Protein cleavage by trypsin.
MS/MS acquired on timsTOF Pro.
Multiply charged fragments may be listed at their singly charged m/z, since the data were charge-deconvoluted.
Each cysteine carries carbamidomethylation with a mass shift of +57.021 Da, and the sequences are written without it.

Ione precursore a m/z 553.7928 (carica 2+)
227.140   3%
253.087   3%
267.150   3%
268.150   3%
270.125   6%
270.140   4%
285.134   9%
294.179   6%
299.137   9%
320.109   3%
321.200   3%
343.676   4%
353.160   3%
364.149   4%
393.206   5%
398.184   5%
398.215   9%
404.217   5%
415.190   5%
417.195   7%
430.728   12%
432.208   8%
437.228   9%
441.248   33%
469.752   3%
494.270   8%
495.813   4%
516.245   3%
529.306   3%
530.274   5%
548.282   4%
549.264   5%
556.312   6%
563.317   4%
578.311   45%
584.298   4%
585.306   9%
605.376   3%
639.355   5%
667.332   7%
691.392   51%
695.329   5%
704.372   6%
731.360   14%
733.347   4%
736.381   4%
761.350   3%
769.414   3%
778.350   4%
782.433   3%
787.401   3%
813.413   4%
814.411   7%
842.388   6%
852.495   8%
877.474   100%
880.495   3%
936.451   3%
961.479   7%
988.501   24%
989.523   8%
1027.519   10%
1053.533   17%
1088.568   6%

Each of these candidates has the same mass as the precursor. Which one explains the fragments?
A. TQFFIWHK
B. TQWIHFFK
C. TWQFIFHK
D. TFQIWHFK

Answer: B, TQWIHFFK.

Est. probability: 0.99
Annotated peaks:
- internal HF, 285.134
- y2, 294.179
- b3-H2O, 398.184
- y6-NH3++, 430.728
- internal WIH, 437.228
- y3, 441.248
- y4, 578.311
- internal WIHF, 584.298
- y5, 691.392
- b6, 813.413
- y6, 877.474
- y7-NH3, 988.501